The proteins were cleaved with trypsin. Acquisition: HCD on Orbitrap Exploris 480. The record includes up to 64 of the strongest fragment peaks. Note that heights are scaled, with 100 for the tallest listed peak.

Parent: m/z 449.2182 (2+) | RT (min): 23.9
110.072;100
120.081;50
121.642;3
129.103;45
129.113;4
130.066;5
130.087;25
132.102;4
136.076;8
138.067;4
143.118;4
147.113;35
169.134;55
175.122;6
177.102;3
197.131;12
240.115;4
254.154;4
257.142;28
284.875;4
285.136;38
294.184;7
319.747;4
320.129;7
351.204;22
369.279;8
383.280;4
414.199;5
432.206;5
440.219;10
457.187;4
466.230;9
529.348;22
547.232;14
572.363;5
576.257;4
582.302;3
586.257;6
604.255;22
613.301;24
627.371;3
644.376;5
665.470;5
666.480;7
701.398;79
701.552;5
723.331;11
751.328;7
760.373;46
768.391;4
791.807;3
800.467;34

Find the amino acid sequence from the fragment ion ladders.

Taking the precursor at m/z 449.2182 with its charge of 2+, we get a neutral mass of 896.422 Da.

y series, read from the C-terminus, starting from water plus a proton (19.018):
y1 147.113: +128.095 = K
y2 294.184: +147.071 = F
y3 351.204: +57.020 = G
y4 466.230: +115.026 = D
y5 613.301: +147.071 = F
y6 760.373: +147.072 = F
Subtract the last y ion from the whole peptide (MH+): 137.06 = H

b ions, from the N-terminus, starting at a proton (1.007):
b2 285.136: +284.129 = a gap that could be F + H
b3 432.206: +147.070 = F
b4 547.232: +115.026 = D
b5 604.255: +57.023 = G
b6 751.328: +147.073 = F
Remaining mass between the last b ion and MH+ - H2O: 128.09 = K

So the match is HFFDGFK, and its mass works out to 896.418 Da.

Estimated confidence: confident, 99%
Identified fragments: Imm-H 110.072 | Imm-F 120.081 | y1-H2O 129.103 | y1-NH3 130.087 | y1 147.113 | a2 257.142 | b2 285.136 | y2 294.184 | int FDG 320.129 | y3 351.204 | b3-H2O 414.199 | b3 432.206 | parent-H2O++ 440.219 | y4 466.230 | b4 547.232 | a5 576.257 | b5 604.255 | y5 613.301 | a6 723.331 | b6 751.328 | y6 760.373